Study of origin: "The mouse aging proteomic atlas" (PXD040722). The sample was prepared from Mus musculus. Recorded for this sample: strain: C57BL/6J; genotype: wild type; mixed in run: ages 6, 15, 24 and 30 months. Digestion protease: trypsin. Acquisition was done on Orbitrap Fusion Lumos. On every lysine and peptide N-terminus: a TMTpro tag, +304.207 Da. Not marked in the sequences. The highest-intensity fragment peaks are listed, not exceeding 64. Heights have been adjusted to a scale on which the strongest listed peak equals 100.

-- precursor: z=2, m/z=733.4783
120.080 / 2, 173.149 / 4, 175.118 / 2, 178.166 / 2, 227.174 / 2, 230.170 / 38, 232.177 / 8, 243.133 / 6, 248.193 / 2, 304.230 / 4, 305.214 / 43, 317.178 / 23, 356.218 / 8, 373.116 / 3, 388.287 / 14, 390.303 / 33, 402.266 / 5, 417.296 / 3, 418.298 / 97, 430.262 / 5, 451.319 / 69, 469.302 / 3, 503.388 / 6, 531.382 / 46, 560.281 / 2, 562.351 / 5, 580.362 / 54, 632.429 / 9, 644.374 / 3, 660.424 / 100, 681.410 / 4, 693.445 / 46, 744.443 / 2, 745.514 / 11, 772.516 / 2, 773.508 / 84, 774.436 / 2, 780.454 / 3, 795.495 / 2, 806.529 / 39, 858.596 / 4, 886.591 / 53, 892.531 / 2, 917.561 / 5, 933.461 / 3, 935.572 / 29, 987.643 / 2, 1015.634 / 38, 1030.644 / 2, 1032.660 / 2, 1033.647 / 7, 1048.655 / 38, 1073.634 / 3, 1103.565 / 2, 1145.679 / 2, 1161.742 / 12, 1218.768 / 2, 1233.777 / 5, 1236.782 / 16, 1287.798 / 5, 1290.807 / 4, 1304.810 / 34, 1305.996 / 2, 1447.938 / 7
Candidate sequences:
  IIEIIEK 0.25
  LIELLEK 0.25
  LLELLEK 0.15
  LIEILEK 0.15
  none of these 0.20
Mass alone cannot separate the I and L versions.
Observed mass: 1464.942 Da
Annotation for the leading candidate: y1 = 451.319; y2 = 580.362; y3 = 693.445; y4 = 806.529; y5 = 935.572; y6 = 1048.655; b1 = 418.298; b2 = 531.382; b3 = 660.424; b4 = 773.508; b5 = 886.591; b6 = 1015.634; y2-H2O = 562.351; y5-H2O = 917.561; y6-H2O = 1030.644; a1 = 390.303; a2 = 503.388; a3 = 632.429; a4 = 745.514; a5 = 858.596; a6 = 987.643; internal II = 227.174; internal IE = 243.133; internal IEI = 356.218; internal IEII = 469.302; cleaved tag = 305.214